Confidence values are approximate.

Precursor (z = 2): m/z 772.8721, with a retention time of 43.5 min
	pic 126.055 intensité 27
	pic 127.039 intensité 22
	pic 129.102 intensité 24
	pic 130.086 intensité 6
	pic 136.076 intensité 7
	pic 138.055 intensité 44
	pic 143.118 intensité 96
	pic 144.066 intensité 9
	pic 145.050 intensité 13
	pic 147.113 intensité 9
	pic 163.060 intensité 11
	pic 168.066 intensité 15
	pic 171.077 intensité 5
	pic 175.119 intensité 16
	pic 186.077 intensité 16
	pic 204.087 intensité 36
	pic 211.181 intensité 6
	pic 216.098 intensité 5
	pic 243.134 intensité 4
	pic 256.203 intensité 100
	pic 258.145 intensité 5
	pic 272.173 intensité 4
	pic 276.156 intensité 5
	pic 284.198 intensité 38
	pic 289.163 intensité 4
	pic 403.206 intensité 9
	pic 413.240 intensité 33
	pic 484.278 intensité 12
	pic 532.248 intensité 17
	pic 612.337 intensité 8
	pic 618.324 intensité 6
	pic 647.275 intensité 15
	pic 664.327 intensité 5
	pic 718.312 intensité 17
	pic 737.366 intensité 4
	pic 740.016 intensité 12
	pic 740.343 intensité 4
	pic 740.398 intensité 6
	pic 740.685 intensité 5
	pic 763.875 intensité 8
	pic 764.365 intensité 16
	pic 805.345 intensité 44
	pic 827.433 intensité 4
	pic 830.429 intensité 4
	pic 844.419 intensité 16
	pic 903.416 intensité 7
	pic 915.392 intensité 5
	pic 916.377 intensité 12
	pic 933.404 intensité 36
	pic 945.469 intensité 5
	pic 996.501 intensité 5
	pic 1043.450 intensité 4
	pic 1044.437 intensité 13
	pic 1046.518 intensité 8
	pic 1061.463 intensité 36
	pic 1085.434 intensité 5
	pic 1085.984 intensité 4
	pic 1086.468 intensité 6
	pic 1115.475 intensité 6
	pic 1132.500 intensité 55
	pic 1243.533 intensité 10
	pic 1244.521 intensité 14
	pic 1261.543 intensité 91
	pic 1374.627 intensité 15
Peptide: [Carbamidomethyl]-LLEAQQSADENNR (0.75)
Annotation:
	pic 126.055 intensité 27 [unknown]
	pic 127.039 intensité 22 [unknown]
	pic 129.102 intensité 24 [unknown]
	pic 130.086 intensité 6 [unknown]
	pic 136.076 intensité 7 [unknown]
	pic 138.055 intensité 44 [unknown]
	pic 143.118 intensité 96 [a1]
	pic 144.066 intensité 9 [unknown]
	pic 145.050 intensité 13 [unknown]
	pic 147.113 intensité 9 [unknown]
	pic 163.060 intensité 11 [unknown]
	pic 168.066 intensité 15 [unknown]
	pic 171.077 intensité 5 [unknown]
	pic 175.119 intensité 16 [y1]
	pic 186.077 intensité 16 [unknown]
	pic 204.087 intensité 36 [unknown]
	pic 211.181 intensité 6 [unknown]
	pic 216.098 intensité 5 [internal QS]
	pic 243.134 intensité 4 [internal LE]
	pic 256.203 intensité 100 [a2]
	pic 258.145 intensité 5 [unknown]
	pic 272.173 intensité 4 [unknown]
	pic 276.156 intensité 5 [unknown]
	pic 284.198 intensité 38 [b2]
	pic 289.163 intensité 4 [y2]
	pic 403.206 intensité 9 [y3]
	pic 413.240 intensité 33 [b3]
	pic 484.278 intensité 12 [b4]
	pic 532.248 intensité 17 [y4]
	pic 612.337 intensité 8 [b5]
	pic 618.324 intensité 6 [unknown]
	pic 647.275 intensité 15 [y5]
	pic 664.327 intensité 5 [unknown]
	pic 718.312 intensité 17 [y6]
	pic 737.366 intensité 4 [unknown]
	pic 740.016 intensité 12 [unknown]
	pic 740.343 intensité 4 [unknown]
	pic 740.398 intensité 6 [b6]
	pic 740.685 intensité 5 [unknown]
	pic 763.875 intensité 8 [unknown]
	pic 764.365 intensité 16 [unknown]
	pic 805.345 intensité 44 [y7]
	pic 827.433 intensité 4 [b7]
	pic 830.429 intensité 4 [unknown]
	pic 844.419 intensité 16 [unknown]
	pic 903.416 intensité 7 [unknown]
	pic 915.392 intensité 5 [y8-H2O]
	pic 916.377 intensité 12 [y8-NH3]
	pic 933.404 intensité 36 [y8]
	pic 945.469 intensité 5 [unknown]
	pic 996.501 intensité 5 [unknown]
	pic 1043.450 intensité 4 [y9-H2O]
	pic 1044.437 intensité 13 [y9-NH3]
	pic 1046.518 intensité 8 [unknown]
	pic 1061.463 intensité 36 [y9]
	pic 1085.434 intensité 5 [unknown]
	pic 1085.984 intensité 4 [unknown]
	pic 1086.468 intensité 6 [unknown]
	pic 1115.475 intensité 6 [y10-NH3]
	pic 1132.500 intensité 55 [y10]
	pic 1243.533 intensité 10 [y11-H2O]
	pic 1244.521 intensité 14 [y11-NH3]
	pic 1261.543 intensité 91 [y11]
	pic 1374.627 intensité 15 [y12]

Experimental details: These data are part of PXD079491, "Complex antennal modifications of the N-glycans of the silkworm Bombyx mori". Species: Bombyx mori. Experimental condition: extract: HILIC glycopeptide enrichment, trypsin in-solution digest. The digest was prepared with trypsin. Instrument: Q Exactive HF; fragmentation: HCD.